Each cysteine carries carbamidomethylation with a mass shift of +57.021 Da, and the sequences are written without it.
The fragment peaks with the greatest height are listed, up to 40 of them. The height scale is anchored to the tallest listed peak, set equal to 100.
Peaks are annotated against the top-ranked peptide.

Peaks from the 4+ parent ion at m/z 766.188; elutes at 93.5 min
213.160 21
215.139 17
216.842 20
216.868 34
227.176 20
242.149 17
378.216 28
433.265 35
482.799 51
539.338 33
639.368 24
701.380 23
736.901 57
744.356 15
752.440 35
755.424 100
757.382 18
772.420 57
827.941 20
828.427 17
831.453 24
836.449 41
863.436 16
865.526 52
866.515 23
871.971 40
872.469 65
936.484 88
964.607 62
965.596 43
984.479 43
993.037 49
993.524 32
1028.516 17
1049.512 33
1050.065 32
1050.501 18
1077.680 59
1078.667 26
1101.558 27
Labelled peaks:
* 213.160 = internal VL
* 227.176 = internal LL
* 378.216 = y6^2
* 433.265 = b9^2
* 482.799 = b10^2
* 539.338 = b11^2
* 701.380 = y12^2
* 736.901 = y13^2
* 752.440 = b8
* 755.424 = y6
* 772.420 = y14^2
* 827.941 = y15-NH3^2
* 836.449 = y15^2
* 865.526 = b9
* 871.971 = y16^2
* 872.469 = y16^2+i
* 936.484 = y17^2
* 964.607 = b10
* 993.037 = y18^2
* 1077.680 = b11
ID: GVLRPGTALVLLEAQAATGFIIDPVNNRR
Assignment confidence: strong, 90%
Not ruled out: none
PTMs: none | Elemental formula: C136H229N41O39 | Calculated monoisotopic mass: 3060.7196 Da | Bonds covered: 11 of 28 | Organism: Mus musculus | Measured neutral mass: 3060.723 Da

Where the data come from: The sample was taken from Mus musculus. Sample conditions: strain: C57BL/6; material: jejunum enterocytes. The digestion used trypsin. Frag. method: HCD.